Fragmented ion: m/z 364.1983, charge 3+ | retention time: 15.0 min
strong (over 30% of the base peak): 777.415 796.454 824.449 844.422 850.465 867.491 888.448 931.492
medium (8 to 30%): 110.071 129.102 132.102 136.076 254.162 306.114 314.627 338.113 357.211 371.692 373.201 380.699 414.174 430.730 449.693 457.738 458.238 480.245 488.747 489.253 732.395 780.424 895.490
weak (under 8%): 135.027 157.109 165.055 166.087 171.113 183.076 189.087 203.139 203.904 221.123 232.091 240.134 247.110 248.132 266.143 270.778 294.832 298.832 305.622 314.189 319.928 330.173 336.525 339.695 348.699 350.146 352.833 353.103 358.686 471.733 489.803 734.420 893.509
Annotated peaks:
| m/z | ion |
|---|---|
| 132.102 | y1 +L |
| 203.139 | y2 +A |
| 266.143 | b4++ |
| 330.173 | b5++ +Q |
| 380.699 | b6++ +T |
| 888.448 | b7 +Q |
| 480.245 | b8++ +A |
| 371.692 | b6-H2O++ |
| 824.449 | b7-CH4SO |
| 895.490 | b8-CH4SO |
| 471.733 | b8-NH3++ |
Peptide call: RAM(ox)RQTQAL, firm
Elemental formula: C43H79N17O14S
Error: +1.6 ppm
Share of listed intensity explained: 25%
Backbone bonds with an ion: 5 of 8
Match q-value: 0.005
Taxon: Homo sapiens
Residues the ladder does not order: R1-R4

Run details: Sample from Homo sapiens. Recorded for this sample: material: primary tumor tissue (colon); clinical group: colorectal adenocarcinoma; extract: HLA class I peptides (W6/32 immunoprecipitation). Measurement was carried out with no protease digestion. The spectra were recorded on Orbitrap Ascend.